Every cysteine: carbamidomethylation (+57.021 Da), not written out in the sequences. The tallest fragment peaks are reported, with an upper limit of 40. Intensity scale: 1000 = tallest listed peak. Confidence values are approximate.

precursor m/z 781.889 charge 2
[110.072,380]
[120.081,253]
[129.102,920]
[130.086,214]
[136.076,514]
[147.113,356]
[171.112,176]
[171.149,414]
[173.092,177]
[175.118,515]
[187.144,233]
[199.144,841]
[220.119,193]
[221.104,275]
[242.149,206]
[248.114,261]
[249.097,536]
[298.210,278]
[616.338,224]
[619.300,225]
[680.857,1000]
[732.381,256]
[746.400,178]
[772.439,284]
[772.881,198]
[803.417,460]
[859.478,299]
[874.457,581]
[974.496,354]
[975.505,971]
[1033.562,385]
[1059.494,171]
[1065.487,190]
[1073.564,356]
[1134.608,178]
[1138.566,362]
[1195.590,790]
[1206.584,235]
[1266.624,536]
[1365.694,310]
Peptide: SDLSRELEEISER (confidence 0.90)
Formula: C63H107N19O27
Calculated mass: 1561.7584 Da
Bond coverage: 3 of 12
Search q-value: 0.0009
Measured neutral mass: 1561.763 Da
Order not shown by the fragments: S1-D2, L3-E9, I10-E12
Peak annotations:
  680.857 y11²⁺
  175.118 y1
  772.881 prec-H2O²⁺
  1059.494 b9

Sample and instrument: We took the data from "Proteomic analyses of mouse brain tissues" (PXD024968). Derived from Mus musculus. Proteins were cut into peptides with trypsin. The peptide ions were fragmented by HCD; the mass spectrometer was Q Exactive HF.